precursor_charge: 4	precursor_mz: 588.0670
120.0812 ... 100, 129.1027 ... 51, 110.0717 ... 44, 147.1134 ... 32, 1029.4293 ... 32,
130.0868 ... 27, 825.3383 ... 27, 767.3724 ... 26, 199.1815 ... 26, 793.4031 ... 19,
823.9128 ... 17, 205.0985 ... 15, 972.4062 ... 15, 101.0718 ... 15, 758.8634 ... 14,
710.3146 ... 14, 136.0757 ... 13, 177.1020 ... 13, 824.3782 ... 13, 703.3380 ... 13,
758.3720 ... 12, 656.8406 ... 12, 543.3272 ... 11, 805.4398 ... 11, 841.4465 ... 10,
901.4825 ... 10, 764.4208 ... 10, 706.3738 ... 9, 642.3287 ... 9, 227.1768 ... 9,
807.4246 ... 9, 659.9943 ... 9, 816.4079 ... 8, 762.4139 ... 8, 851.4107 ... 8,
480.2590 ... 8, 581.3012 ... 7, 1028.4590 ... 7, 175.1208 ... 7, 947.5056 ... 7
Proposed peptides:
* KFLDSVHHAGGSIVHEFDIIK - possible
Observed mass: 2348.239 Da
Peak annotations:
* 120.0812 = imm F
* 129.1027 = y(1)-H2O
* 110.0717 = imm H
* 147.1134 = y(1)
* 130.0868 = y(1)-NH3
* 793.4031 = b(15)++
* 901.4825 = y(7)
* 764.4208 = y(6)

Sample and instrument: The sample derives from Saccharomyces cerevisiae. Sample conditions: material: mitochondria; genotype: wild type; method: Orbitrap Exploris 480, DDA positive mode. Digestion: trypsin. Method used for fragmentation: HCD.